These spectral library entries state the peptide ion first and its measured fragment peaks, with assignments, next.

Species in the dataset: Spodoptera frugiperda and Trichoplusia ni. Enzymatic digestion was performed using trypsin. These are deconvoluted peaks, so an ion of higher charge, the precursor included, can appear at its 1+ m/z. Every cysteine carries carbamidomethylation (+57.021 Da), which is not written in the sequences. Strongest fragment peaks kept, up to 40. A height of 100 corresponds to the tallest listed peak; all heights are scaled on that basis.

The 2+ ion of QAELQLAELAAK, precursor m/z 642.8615
MZ=136.076|INT=6
MZ=147.113|INT=8 (y1)
MZ=155.082|INT=7
MZ=172.108|INT=9 (a2)
MZ=182.093|INT=7 (b2-H2O)
MZ=183.077|INT=6 (b2-NH3)
MZ=187.144|INT=16
MZ=197.129|INT=14
MZ=200.103|INT=10 (b2)
MZ=215.139|INT=19
MZ=218.150|INT=10 (y2)
MZ=242.150|INT=7 (LQ internal)
MZ=249.160|INT=6
MZ=289.187|INT=10 (y3)
MZ=310.213|INT=21
MZ=311.136|INT=6 (b3-H2O)
MZ=312.119|INT=13 (b3-NH3)
MZ=314.171|INT=6 (AEL internal)
MZ=329.146|INT=13 (b3)
MZ=402.272|INT=11 (y4)
MZ=425.204|INT=12 (b4-NH3)
MZ=442.230|INT=6 (b4)
MZ=480.281|INT=11
MZ=531.315|INT=10 (y5)
MZ=602.352|INT=28 (y6)
MZ=666.348|INT=6 (b6-NH3)
MZ=715.436|INT=38 (y7)
MZ=793.410|INT=100
MZ=826.469|INT=17 (y8-NH3)
MZ=843.495|INT=28 (y8)
MZ=865.442|INT=16 (b8-H2O)
MZ=956.481|INT=20
MZ=957.458|INT=18
MZ=978.526|INT=7 (b9-H2O)
MZ=1049.566|INT=8 (b10-H2O)
MZ=1069.559|INT=26
MZ=1085.621|INT=23 (y10)
MZ=1156.659|INT=7 (y11)
MZ=1170.605|INT=9
MZ=1266.707|INT=56
Match confidence: 99%

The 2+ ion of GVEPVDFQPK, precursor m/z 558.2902
MZ=110.072|INT=15
MZ=120.081|INT=20 (imm(F))
MZ=129.102|INT=100 (a2)
MZ=130.086|INT=6 (y1-NH3)
MZ=131.118|INT=5
MZ=133.043|INT=9
MZ=136.076|INT=8
MZ=147.113|INT=12 (y1)
MZ=157.097|INT=36 (b2)
MZ=169.134|INT=21 (PV-CO internal)
MZ=175.119|INT=13
MZ=181.097|INT=8
MZ=187.071|INT=5
MZ=197.129|INT=10 (PV internal)
MZ=201.123|INT=5
MZ=209.092|INT=9
MZ=226.155|INT=6 (y2-H2O)
MZ=244.166|INT=38 (y2)
MZ=246.127|INT=16
MZ=272.172|INT=26
MZ=274.122|INT=11
MZ=276.166|INT=22
MZ=286.140|INT=16 (b3)
MZ=303.163|INT=6
MZ=306.159|INT=5
MZ=312.154|INT=17 (PVD internal)
MZ=354.212|INT=6 (y3-H2O)
MZ=355.159|INT=5
MZ=355.198|INT=9 (y3-NH3)
MZ=371.226|INT=6
MZ=423.186|INT=13
MZ=431.229|INT=5
MZ=446.170|INT=7
MZ=459.225|INT=6 (PVDF internal)
MZ=476.251|INT=7
MZ=519.293|INT=13 (y4)
MZ=587.282|INT=10 (PVDFQ internal)
MZ=634.320|INT=24 (y5)
MZ=733.388|INT=13 (y6)
MZ=830.440|INT=31 (y7)
Match confidence: 99%

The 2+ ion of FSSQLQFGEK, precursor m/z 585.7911
MZ=120.081|INT=100 (imm(F))
MZ=129.102|INT=7 (y1-H2O)
MZ=136.075|INT=10
MZ=147.113|INT=11 (y1)
MZ=162.091|INT=10
MZ=199.180|INT=9
MZ=207.113|INT=94 (a2)
MZ=216.098|INT=9 (SQ internal)
MZ=217.098|INT=16 (b2-H2O)
MZ=235.107|INT=39 (b2)
MZ=253.093|INT=8
MZ=304.130|INT=7 (b3-H2O)
MZ=333.178|INT=17 (y3)
MZ=447.235|INT=7
MZ=460.231|INT=9 (y8-NH3^2)
MZ=480.247|INT=41 (y4)
MZ=536.771|INT=7
MZ=537.315|INT=9
MZ=538.320|INT=10
MZ=576.296|INT=31
MZ=590.296|INT=7 (y5-H2O)
MZ=591.280|INT=16 (y5-NH3)
MZ=608.304|INT=24 (y5)
MZ=650.401|INT=10
MZ=673.355|INT=42
MZ=674.357|INT=62
MZ=721.387|INT=56 (y6)
MZ=787.395|INT=7
MZ=788.404|INT=7
MZ=809.406|INT=9
MZ=832.424|INT=18 (y7-NH3)
MZ=847.425|INT=26
MZ=849.446|INT=15 (y7)
MZ=895.471|INT=10
MZ=935.471|INT=9
MZ=936.478|INT=90 (y8)
MZ=975.477|INT=9
MZ=1023.512|INT=58 (y9)
MZ=1072.547|INT=14
MZ=1169.582|INT=29
Match confidence: 99%

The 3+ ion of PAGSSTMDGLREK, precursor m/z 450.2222
MZ=129.102|INT=5 (y1-H2O)
MZ=136.076|INT=6
MZ=141.102|INT=29 (a2)
MZ=157.134|INT=14
MZ=169.098|INT=12 (b2)
MZ=178.235|INT=14
MZ=198.087|INT=8 (AGS-H2O internal)
MZ=216.099|INT=5 (AGS internal)
MZ=301.686|INT=8 (y5^2)
MZ=313.151|INT=6 (b4)
MZ=323.178|INT=18
MZ=345.226|INT=13
MZ=358.696|INT=7
MZ=361.025|INT=5
MZ=362.027|INT=22
MZ=364.026|INT=21
MZ=382.169|INT=5 (b5-H2O)
MZ=394.215|INT=8
MZ=400.186|INT=5 (b5)
MZ=465.210|INT=20
MZ=471.291|INT=6
MZ=474.267|INT=6
MZ=483.221|INT=22 (b6-H2O)
MZ=508.293|INT=25
MZ=572.339|INT=26
MZ=584.354|INT=5 (y5-H2O)
MZ=589.295|INT=5
MZ=602.363|INT=64 (y5)
MZ=645.350|INT=5
MZ=685.427|INT=5
MZ=700.367|INT=7 (y6-NH3)
MZ=716.395|INT=5
MZ=717.390|INT=100 (y6)
MZ=848.431|INT=52 (y7)
MZ=909.442|INT=5
MZ=949.481|INT=17 (y8)
MZ=1036.514|INT=7 (y9)
MZ=1123.531|INT=6 (y10)
MZ=1180.558|INT=22 (y11)
MZ=1251.595|INT=13 (y12)
Match confidence: 99%

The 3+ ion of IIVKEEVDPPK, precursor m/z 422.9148
MZ=129.102|INT=32 (y1-H2O)
MZ=130.086|INT=2 (y1-NH3)
MZ=136.076|INT=3
MZ=142.416|INT=2
MZ=147.113|INT=9 (y1)
MZ=147.390|INT=3
MZ=147.413|INT=6
MZ=147.425|INT=2
MZ=175.118|INT=3
MZ=178.233|INT=5
MZ=181.109|INT=3
MZ=183.148|INT=2
MZ=185.092|INT=2
MZ=185.164|INT=7
MZ=199.163|INT=2
MZ=199.181|INT=29 (a2)
MZ=226.155|INT=2 (y2-H2O)
MZ=227.176|INT=5 (b2)
MZ=228.170|INT=2 (VK internal)
MZ=244.166|INT=24 (y2)
MZ=253.094|INT=16
MZ=265.155|INT=5
MZ=323.208|INT=2 (y3-H2O)
MZ=324.129|INT=5
MZ=340.149|INT=2
MZ=341.219|INT=100 (y3)
MZ=348.167|INT=8
MZ=357.214|INT=2 (VKE internal)
MZ=359.118|INT=2
MZ=366.175|INT=2
MZ=473.191|INT=2 (EEVD internal)
MZ=562.530|INT=2
MZ=599.348|INT=2
MZ=601.283|INT=20
MZ=618.310|INT=9
MZ=684.356|INT=2 (y6)
MZ=700.350|INT=12
MZ=731.394|INT=3
MZ=813.415|INT=23
MZ=941.486|INT=6 (y8)
Match confidence: 99%